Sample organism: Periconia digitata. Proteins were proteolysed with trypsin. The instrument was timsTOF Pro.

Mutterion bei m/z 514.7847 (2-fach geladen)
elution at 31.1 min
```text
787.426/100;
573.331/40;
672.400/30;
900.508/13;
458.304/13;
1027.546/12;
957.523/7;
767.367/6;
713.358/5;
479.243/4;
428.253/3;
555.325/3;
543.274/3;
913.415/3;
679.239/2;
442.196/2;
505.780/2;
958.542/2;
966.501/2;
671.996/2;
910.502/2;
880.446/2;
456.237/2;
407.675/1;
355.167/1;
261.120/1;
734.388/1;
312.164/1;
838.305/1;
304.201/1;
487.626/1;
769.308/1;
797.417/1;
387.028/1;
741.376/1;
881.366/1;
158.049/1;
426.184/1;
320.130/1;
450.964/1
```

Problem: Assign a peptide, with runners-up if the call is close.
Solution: AGIDVDGILR
P(correct): 99%

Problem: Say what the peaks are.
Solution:
456.237	b5
458.304	y4
505.780	precursor-18^2+
555.325	y5-18
573.331	y5
672.400	y6
741.376	b8
787.426	y7
900.508	y8
957.523	y9

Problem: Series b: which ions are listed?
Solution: b5 and b8.

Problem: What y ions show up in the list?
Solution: y4, y5, y6, y7, y8 and y9.

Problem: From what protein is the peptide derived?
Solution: Glutamine synthetase (PDIGIT_LOCUS12784, A0A9W4XVN8), residues 27 to 36.

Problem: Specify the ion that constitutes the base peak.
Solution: The peak at m/z 787.426 belongs to y7, i.e. the last 7 residues (DVDGILR), charge 1+.